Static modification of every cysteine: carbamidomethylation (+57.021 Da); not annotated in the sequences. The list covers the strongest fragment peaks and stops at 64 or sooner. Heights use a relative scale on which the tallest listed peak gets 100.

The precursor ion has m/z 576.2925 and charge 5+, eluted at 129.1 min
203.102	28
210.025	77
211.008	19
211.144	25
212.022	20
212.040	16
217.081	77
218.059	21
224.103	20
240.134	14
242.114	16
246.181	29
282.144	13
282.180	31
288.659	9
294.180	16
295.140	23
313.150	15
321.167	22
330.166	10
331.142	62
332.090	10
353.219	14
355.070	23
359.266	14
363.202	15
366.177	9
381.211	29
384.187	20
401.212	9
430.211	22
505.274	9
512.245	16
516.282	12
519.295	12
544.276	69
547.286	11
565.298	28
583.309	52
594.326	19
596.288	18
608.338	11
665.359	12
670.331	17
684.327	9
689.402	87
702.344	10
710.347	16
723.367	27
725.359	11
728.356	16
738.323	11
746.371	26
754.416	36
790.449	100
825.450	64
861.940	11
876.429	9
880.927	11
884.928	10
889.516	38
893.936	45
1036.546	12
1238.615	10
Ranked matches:
1. TTPPSVYPLAPGSAAQTN[Deamidated]SM[Oxidation]VTLGCLVK | likely, 80%
Measured neutral mass: 2876.426 Da
Ion assignments: b2 at 203.10, internal PGS-H2O at 224.10, internal PGS at 242.11, y2 at 246.18, b3-H2O at 282.14, internal PLA at 282.18, y5^2+ at 288.66, internal APGS at 313.15, internal LGC at 331.14, y3 at 359.27, internal PPSV at 381.21, internal PGSAA at 384.19, internal GCLV at 430.21, internal PGSAAQ at 512.25, y4 at 519.30, internal PPSVY at 544.28, b6-H2O at 565.30, b6 at 583.31, y12^2+ at 670.33, y6 at 689.40, y13-H2O^2+ at 725.36, b7-H2O at 728.36, b7 at 746.37, y7 at 790.45, y8 at 889.52, y9 at 1036.55, y11 at 1238.62

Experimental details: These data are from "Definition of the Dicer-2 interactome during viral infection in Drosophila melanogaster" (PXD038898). The sample under study is from Drosophila melanogaster. The study maps in vivo protein partners of Dicer-2 in adult fruit flies by anti-GFP immunoprecipitation and mass spectrometry. Dicer-2 null flies complemented with wild-type, helicase-mutant or RNase III-mutant GFP::Dicer-2 were compared with control lines (wild-type and GFP-expressing) after mock (TRIS) or Drosophila C virus injection, in triplicate. Sample details: material: whole adult flies; extract: anti-GFP immunoprecipitate. enzyme=trypsin. The instrument in this experiment was Q Exactive.